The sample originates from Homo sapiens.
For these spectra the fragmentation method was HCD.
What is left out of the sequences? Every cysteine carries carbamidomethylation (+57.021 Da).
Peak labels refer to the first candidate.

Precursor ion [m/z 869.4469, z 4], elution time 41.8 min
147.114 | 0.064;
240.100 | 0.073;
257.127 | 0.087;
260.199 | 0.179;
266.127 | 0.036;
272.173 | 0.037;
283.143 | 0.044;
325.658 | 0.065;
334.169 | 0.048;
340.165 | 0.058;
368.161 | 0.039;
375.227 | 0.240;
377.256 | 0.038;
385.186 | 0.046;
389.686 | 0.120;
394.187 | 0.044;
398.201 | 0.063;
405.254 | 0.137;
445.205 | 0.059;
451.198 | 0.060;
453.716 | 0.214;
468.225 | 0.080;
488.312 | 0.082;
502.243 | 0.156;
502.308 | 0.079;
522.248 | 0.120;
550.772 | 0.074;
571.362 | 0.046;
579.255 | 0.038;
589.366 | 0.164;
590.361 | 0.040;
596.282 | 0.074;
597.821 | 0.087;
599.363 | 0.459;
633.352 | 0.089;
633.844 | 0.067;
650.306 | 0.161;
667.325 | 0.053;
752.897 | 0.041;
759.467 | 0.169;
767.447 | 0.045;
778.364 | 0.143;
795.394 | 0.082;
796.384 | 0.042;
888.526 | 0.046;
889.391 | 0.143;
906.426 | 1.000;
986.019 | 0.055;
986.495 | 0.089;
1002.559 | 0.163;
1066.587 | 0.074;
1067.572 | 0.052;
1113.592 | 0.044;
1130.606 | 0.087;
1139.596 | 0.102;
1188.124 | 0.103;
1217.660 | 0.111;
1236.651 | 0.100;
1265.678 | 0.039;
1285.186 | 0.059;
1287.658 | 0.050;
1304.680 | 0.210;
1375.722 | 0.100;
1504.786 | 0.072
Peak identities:
y1 +K: 147.114
y2 +L: 260.199
y3 +D: 375.227
y4 +I: 488.312
y5 +T: 589.366
y7 +GL: 759.467
y9 +NE: 1002.559
y10 +Q: 1130.606
y11 +S: 1217.660
y12 +S: 1304.680
y13 +A: 1375.722
y22^2: 1139.596
y23^2 +P: 1188.124
y24^2 +P: 1236.651
y25^2 +P: 1285.186
b2 +HQ: 266.127
b3 +Q: 394.187
b4 +Q: 522.248
b5 +Q: 650.306
b5^2: 325.658
b6 +Q: 778.364
b6^2: 389.686
b7 +Q: 906.426
b7^2: 453.716
b8^2 +P: 502.243
b9^2 +P: 550.772
b13: 1504.786
b13^2: 752.897
b18^2: 986.495
y10-17: 1113.592
y12-17: 1287.658
b7-17: 889.391
b7-17^2: 445.205
internal QQ: 257.127
internal PAN: 283.143
internal PANG: 340.165
internal QQQ: 385.186
internal PPPI: 405.254
internal PANGQ: 468.225
internal PPPPI: 502.308
internal PANGQQ: 596.282
internal PPPPPI: 599.363
Peptide matches:
1. HQQQQQQPPPPPIPANGQQASSQNEGLTIDLK | 99%
Mass error: +8.6 ppm
Share of listed intensity explained: 82%
Backbone bonds with an ion: 22 of 31
Protein: Non-POU domain-containing octamer-binding protein (NONO, Q15233)
Observed mass: 3473.758 Da
Residues the ladder does not order: H1-Q2, P11-I13, P14-Q18, N24-E25, G26-L27